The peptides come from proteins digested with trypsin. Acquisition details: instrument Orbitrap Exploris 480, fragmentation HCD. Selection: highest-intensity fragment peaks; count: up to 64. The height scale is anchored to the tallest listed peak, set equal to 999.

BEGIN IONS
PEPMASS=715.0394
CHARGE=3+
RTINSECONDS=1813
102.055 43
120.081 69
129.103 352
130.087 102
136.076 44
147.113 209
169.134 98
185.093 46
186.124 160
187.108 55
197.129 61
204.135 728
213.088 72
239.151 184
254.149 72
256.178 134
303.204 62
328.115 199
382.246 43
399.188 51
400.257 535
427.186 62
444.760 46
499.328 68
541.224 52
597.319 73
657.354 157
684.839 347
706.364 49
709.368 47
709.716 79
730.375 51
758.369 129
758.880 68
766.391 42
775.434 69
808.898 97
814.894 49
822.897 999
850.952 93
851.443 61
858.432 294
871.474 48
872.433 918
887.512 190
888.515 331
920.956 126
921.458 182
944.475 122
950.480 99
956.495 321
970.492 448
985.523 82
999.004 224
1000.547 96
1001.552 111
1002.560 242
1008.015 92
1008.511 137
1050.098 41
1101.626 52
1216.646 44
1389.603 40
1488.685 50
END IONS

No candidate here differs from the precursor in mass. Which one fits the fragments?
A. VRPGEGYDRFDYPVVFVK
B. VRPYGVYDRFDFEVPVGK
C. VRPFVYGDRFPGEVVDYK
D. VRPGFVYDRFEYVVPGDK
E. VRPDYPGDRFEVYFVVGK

B, peptide VRPYGVYDRFDFEVPVGK. In terms of matched b and y ions, the counts are 5 for A, 17 for B, 4 for C, 4 for D and 8 for E.

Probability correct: 0.99
Identified fragments:
822.897: b13(2+)
872.433: b14(2+)
204.135: y2
400.257: y4
970.492: b16(2+)
129.103: y1-18
684.839: b11(2+)
999.004: b17(2+)
147.113: y1
239.151: b2-17
921.458: b15(2+) M+1
186.124: y2-18
256.178: b2
758.369: b12(2+)
920.956: b15(2+)
944.475: y16(2+)
130.087: y1-17
950.480: b8
169.134: internal-VP-28
597.319: y10(2+)
254.149: internal-PVG
120.081: b2-17(2+)
775.434: y7
499.328: y5
303.204: y3
197.129: internal-VP
187.108: y2-17
709.368: precursor-17(3+)
136.076: immonium Y
382.246: y4-18
102.055: immonium E